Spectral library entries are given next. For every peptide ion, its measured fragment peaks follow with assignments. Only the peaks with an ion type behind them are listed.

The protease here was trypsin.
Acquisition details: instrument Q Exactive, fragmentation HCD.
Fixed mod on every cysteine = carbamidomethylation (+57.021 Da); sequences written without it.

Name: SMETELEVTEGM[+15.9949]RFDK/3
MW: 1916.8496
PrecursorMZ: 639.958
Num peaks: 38
147.113 11 y1
191.085 100 a2
201.124 6 internal VT
203.103 5 internal ET-28
213.087 9 internal ET-18
215.139 7 internal EL-28
219.080 40 b2
231.097 13 internal ET
243.134 12 internal EL
261.091 5 internal ME
342.129 11 internal ETE-18
344.181 6 internal TEL
348.122 9 b3
360.139 9 internal ETE
372.177 5 internal ELE
409.209 5 y3
473.226 8 internal ETEL
500.232 8 y8^2
549.765 10 y9^2
605.281 6 y10-18^2
614.288 16 y10^2
670.828 25 y11^2
705.365 6 y6-64
726.348 6 y12-18^2
735.354 27 y12^2
753.873 16 y13-64^2
769.363 12 y6
785.875 58 y13^2
818.396 24 y14-64^2
841.391 32 y14-18^2
850.395 83 y14^2
898.408 9 y7
935.457 13 y8-64
999.455 25 y8
1034.525 6 y9-64
1098.521 14 y9
1163.562 5 y10-64
1227.568 11 y10
Certainty: 99%

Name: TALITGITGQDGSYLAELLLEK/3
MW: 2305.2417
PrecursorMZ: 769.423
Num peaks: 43
159.077 5 internal TG
173.092 35 b2
185.128 5 internal AL
186.087 6 internal GQ
199.181 7 internal LI-28
215.139 9 internal IT
227.175 7 internal LI
249.160 10 internal YL-28
258.145 9 y2-18
272.163 6 internal ITG
276.155 13 y2
277.155 6 internal YL
286.176 61 b3
287.135 8 internal TGQ
314.170 7 internal LAE
371.266 9 a4
373.207 6 internal TGIT
389.240 29 y3
399.261 17 b4
402.163 11 internal TGQD
427.255 8 internal LAEL
482.299 6 b5-18
500.308 8 b5
502.324 24 y4
539.320 15 b6-18
557.330 20 b6
615.408 19 y5
642.418 6 a7
652.404 8 b7-18
670.415 19 b7
744.452 38 y6
771.466 6 b8
815.487 100 y7
928.572 51 y8
945.504 7 y18-18^2
1091.635 25 y9
1178.666 8 y10
1197.613 14 b13-18
1215.613 7 b13
1235.688 18 y11
1332.710 5 y12-18
1350.717 22 y12
1535.788 7 y14
Certainty: 99%